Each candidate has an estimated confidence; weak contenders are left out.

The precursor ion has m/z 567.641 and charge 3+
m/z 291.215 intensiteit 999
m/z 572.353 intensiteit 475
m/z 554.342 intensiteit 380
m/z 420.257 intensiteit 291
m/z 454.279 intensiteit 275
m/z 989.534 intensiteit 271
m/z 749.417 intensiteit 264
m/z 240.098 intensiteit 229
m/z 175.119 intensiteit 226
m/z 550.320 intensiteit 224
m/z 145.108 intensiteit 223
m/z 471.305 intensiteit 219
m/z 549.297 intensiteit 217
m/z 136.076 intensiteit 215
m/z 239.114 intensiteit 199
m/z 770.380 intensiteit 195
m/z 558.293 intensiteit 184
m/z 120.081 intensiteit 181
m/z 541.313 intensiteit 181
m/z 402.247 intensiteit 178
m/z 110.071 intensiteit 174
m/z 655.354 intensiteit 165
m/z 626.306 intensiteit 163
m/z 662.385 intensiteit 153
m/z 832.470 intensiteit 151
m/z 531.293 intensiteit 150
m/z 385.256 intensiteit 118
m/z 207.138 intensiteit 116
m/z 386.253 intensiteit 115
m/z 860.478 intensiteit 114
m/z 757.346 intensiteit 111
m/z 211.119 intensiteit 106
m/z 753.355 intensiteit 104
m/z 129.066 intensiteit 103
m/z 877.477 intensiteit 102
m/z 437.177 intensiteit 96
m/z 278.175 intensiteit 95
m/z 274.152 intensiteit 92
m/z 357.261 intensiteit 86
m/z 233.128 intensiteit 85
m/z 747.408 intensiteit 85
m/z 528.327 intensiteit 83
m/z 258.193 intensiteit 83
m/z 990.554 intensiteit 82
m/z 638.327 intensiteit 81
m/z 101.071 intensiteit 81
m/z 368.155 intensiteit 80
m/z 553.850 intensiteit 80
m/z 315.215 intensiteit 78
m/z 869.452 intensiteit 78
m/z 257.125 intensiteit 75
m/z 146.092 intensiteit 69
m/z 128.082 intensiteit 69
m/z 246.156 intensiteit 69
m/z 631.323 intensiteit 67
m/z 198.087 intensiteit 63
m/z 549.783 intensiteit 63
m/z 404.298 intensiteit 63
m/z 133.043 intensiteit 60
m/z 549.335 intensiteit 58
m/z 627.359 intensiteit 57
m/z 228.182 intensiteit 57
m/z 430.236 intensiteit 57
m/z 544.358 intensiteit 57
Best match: (itraq4)-LVNTPYVDNSYK(itraq4)
Posterior probability: 99%
Modifications: an iTRAQ 4-plex tag on the N-terminus and an iTRAQ 4-plex tag on K12
Elemental formula: C72[13C]6H121N17[15N]2O23
Explained intensity: 41%
Bonds covered: 10 of 11
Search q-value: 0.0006
Protein: Serine beta-lactamase-like protein LACTB, mitochondrial (Lactb, Q9EP89)
Organism: Mus musculus
Residues whose order the peaks leave open: P5-Y6
Fragment annotation: y1 291.215, y2 454.279, y3 541.313, y4 655.354, y5 770.380, y6 869.452, b1 258.193, b2 357.261, b3 471.305, b4 572.353, b6 832.470, y4-NH3 638.327, y5-NH3 753.355, b4-H2O 554.342, a4 544.358, imm(Y) 136.076, whole tag 145.108

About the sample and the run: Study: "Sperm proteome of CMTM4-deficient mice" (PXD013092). The sample derives from Mus musculus. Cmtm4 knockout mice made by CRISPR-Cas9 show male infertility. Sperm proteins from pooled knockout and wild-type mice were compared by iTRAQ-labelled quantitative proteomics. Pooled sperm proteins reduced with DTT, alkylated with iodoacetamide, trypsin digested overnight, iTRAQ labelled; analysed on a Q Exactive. The sample: material: sperm; itraq mix: Cmtm4 knockout and wild type. The enzyme used for digestion was trypsin. The mass spectrometer used for acquisition was Q Exactive.